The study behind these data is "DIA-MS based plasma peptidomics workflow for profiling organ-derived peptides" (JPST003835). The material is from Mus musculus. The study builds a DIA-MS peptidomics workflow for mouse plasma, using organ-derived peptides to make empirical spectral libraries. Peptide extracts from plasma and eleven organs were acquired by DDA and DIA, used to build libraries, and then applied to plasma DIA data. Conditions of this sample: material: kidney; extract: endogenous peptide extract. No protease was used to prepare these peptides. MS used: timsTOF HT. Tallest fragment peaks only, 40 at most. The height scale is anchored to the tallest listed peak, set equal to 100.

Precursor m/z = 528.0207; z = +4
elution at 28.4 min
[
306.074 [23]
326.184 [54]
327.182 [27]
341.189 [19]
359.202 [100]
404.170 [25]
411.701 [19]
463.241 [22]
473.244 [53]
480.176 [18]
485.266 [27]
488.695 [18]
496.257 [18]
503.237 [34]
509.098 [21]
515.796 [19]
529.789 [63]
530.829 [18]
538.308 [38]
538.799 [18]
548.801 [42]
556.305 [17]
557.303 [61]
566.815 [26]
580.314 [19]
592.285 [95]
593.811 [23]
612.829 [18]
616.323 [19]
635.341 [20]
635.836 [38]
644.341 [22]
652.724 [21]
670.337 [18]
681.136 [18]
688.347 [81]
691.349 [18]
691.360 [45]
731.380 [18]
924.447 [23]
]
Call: RTTPTMKELQTMVEHHLG (confidence 99%)
Mods: none
Chemical formula: C89H149N27O28S2
Calculated monoisotopic mass: 2108.0507 Da
Explained intensity: 60%
Cleavages seen: 11 of 17
From protein: Protein phosphatase 1 regulatory subunit 1A (Ppp1r1a, Q9ERT9)
Residues: 76-93
Observed mass: 2108.054 Da
Ion assignments:
  326.18 y3+
  463.24 y4+
  592.29 y5+
  691.35 y6+
  411.70 y7++
  359.20 b3+
  557.30 b5+
  688.35 b6+
  473.24 b8++
  529.79 b9++
  593.81 b10++
  644.34 b11++
  341.19 b3-H2O+
  670.34 b6-H2O+
  635.34 b11-H2O++
  635.84 b11-NH3++
  404.17 internal EHH
  503.24 internal VEHH